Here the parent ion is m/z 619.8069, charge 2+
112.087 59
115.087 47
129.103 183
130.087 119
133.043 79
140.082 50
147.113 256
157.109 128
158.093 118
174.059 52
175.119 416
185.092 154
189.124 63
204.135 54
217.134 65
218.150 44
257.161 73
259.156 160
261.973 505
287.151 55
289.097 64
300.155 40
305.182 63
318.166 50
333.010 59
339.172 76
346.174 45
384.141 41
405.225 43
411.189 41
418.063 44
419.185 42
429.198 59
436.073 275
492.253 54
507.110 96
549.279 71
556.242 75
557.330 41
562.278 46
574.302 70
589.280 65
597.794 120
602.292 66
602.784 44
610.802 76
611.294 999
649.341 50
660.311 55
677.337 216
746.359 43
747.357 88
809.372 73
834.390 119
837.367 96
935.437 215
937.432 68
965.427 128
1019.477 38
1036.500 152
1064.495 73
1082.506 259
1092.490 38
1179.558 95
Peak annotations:
611.294 precursor-NH3²⁺
175.119 y1
1082.506 y9
677.337 b6
935.437 y8
1036.500 a9
965.427 b8
157.109 y1-H2O
834.390 y7
158.093 y1-NH3
837.367 b7
747.357 y6
133.043 imm C(cam)
610.802 precursor-H2O²⁺
339.172 b6²⁺
257.161 y2-NH3
1064.495 b9
809.372 a7
549.279 b5
937.432 a8
289.097 int. QC(cam)
112.087 imm R-NH3
660.311 b6-NH3
287.151 b2-NH3
492.253 b4
649.341 a6
562.278 y4
405.225 b3
419.185 b7²⁺
Suggested sequence: RFTSGQC(cam)QVR - firm
Modifications: carbamidomethylation on C7; Elemental formula: C50H83N19O16S; Precursor mass error: +0.5 ppm; Explained intensity: 55%; Backbone bonds with an ion: 9 of 9; Source protein: 1-acyl-sn-glycerol-3-phosphate acyltransferase alpha (AGPAT1, Q99943); Location: 223-232; Neutral mass: 1237.599 Da

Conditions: The analysed material came from Homo sapiens. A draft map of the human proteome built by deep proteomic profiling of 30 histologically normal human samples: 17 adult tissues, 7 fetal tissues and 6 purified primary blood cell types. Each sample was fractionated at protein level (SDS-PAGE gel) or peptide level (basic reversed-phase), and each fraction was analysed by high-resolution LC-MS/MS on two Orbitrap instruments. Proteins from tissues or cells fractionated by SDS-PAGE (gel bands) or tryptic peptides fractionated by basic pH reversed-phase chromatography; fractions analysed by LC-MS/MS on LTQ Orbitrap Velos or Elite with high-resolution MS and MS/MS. Sample conditions: clinical group: histologically normal; time: adult; material: retina; extract: SDS-PAGE gel protein fractionation; method: gel fractionation, LTQ Orbitrap Elite; fraction: 19. The sample was digested using trypsin. Fragmentation by HCD.